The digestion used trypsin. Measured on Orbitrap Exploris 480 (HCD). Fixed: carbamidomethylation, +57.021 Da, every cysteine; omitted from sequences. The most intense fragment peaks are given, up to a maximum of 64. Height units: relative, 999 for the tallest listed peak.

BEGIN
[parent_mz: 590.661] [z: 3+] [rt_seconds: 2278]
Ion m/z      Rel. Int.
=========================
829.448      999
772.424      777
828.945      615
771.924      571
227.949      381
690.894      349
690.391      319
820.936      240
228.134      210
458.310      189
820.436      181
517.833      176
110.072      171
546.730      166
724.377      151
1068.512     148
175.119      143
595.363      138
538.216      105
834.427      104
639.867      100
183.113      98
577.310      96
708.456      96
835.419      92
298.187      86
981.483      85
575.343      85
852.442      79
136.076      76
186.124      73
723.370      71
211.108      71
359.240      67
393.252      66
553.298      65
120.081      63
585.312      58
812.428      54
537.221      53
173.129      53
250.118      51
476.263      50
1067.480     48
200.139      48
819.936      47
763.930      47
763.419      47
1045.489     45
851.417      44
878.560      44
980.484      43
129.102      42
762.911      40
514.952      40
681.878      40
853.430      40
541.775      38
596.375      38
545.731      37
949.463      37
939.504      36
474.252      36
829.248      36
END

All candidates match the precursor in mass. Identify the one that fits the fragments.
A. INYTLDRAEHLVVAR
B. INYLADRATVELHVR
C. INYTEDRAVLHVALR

C fits best. The b and y ion matches total 8 for A, 5 for B and 14 for C.

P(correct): 99%
Ion assignments: {"175.119": "y1+", "359.240": "y3+", "458.310": "y4+", "595.363": "y5+", "298.187": "y5++", "708.456": "y6+", "878.560": "y8+", "517.833": "y9++", "575.343": "y10++", "639.867": "y11++", "690.391": "y12++", "771.924": "y13++", "514.952": "y13+++", "828.945": "y14++", "228.134": "b2+", "681.878": "y12-NH3++", "762.911": "y13-H2O++", "819.936": "y14-H2O++", "820.436": "y14-NH3++", "211.108": "b2-NH3+", "1045.489": "b9-NH3+", "200.139": "a2+", "110.072": "H immonium", "136.076": "Y immonium", "690.894": "y12++ M+1", "763.419": "y13-H2O++ M+1", "772.424": "y13++ M+1", "820.936": "y14-NH3++ M+1", "829.448": "y14++ M+1"}